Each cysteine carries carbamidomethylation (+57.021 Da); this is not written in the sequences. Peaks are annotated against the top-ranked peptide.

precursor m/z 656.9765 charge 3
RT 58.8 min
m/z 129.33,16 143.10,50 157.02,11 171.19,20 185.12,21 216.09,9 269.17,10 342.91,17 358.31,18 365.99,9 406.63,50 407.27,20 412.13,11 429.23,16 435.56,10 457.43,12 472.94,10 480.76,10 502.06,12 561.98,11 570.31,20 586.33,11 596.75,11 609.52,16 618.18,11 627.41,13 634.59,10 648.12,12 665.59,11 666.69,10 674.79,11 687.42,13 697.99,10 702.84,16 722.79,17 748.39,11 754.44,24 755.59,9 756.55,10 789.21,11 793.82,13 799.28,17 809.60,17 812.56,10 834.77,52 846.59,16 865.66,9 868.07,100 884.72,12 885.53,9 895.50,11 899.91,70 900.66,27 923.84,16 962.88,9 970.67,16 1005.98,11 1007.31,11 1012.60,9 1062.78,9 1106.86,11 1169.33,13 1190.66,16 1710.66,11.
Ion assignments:
ion	m/z
y7	812.56
y7 2+	406.63
y9 +SL	1012.60
y12 2+ +REP	697.99
y13 2+ +L	754.44
y14 2+ +C	834.77
y15 2+ +M	899.91
b2 +AV	171.19
b10-H2O 2+	570.31
a2	143.10
Best candidate: AVMCLREPSLGPCFGM(ox)K - 0.99
Modifications: oxidation on M16; Chemical formula: C83H137N23O24S4; Monoisotopic mass: 1967.9090 Da; Mass error: -0.7 ppm; Share of listed intensity explained: 29%; Backbone bonds with an ion: 6 of 16; Protein's organism: Methylorubrum extorquens; Residues whose order the peaks leave open: A1-V2, R6-P8, S9-L10, G11-K17

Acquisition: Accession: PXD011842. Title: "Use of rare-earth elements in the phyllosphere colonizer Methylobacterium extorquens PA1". Organism of origin: Methylorubrum extorquens PA1. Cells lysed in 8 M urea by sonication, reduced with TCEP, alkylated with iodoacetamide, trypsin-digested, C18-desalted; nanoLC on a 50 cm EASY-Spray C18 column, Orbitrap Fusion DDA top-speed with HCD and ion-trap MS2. Recorded for this sample: strain: PA1; material: bacterial cells. Protease: trypsin. Mass spectrometer: Orbitrap Fusion. Fragmentation method: HCD. Fragments were measured at unit resolution, so match them within 0.5 m/z.